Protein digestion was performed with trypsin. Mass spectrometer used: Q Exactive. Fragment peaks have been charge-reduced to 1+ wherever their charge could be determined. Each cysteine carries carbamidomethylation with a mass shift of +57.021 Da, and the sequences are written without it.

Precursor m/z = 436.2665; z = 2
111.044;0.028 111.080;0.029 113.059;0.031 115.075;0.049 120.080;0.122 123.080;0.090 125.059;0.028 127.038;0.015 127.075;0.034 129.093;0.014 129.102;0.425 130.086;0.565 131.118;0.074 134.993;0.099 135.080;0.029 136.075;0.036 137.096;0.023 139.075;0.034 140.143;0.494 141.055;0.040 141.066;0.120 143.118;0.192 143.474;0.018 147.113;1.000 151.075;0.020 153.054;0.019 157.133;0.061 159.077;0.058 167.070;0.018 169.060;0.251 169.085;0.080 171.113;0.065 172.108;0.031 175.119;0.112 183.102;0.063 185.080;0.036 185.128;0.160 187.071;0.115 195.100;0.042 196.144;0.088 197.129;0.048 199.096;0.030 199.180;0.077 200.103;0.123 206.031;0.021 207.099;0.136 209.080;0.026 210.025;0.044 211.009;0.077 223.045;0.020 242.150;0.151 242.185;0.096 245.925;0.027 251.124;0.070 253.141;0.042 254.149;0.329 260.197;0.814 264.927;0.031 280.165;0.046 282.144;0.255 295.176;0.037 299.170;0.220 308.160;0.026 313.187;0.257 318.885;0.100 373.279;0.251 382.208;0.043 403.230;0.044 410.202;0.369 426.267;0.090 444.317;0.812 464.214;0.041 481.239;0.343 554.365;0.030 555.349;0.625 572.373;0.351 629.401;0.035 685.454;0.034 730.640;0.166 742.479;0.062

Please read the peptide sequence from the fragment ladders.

The 2+ precursor at m/z 436.2665 corresponds to a neutral mass of 870.518 Da.

y-ion series, C-terminus onward, starting at 19.018 (water plus a proton):
y1 147.113: +128.095 = K
y2 260.197: +113.084 = L/I
y3 373.279: +113.082 = L/I
y4 444.317: +71.038 = A
y5 572.373: +128.056 = Q
y6 685.454: +113.081 = L/I
y7 742.479: +57.025 = G
Step from the last y ion to MH+: 129.05 = E

The peptide matched here is EGLQALLK; its mass is calculated as 870.517 Da. These steps cannot tell L from I.

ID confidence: 0.99
Fragment matches:
  147.11 y(1)
  260.20 y(2)
  444.32 y(4)
  555.35 y(5)-NH3
  130.09 y(1)-NH3
  129.10 y(1)-H2O
  410.20 b(4)-H2O
  572.37 y(5)
  481.24 b(5)-H2O
  313.19 internal LQA
  282.14 b(3)-H2O
  169.06 b(2)-H2O
  373.28 y(3)
  299.17 internal GLQ
  143.12 internal GL-CO
  185.13 internal AL
  242.15 internal LQ
  200.10 internal QA
  187.07 b(2)
  242.19 y(2)-H2O
  426.27 internal LQAL
  171.11 internal GL
  742.48 y(7)
  157.13 internal AL-CO
  159.08 a(2)
  685.45 y(6)
  172.11 internal QA-CO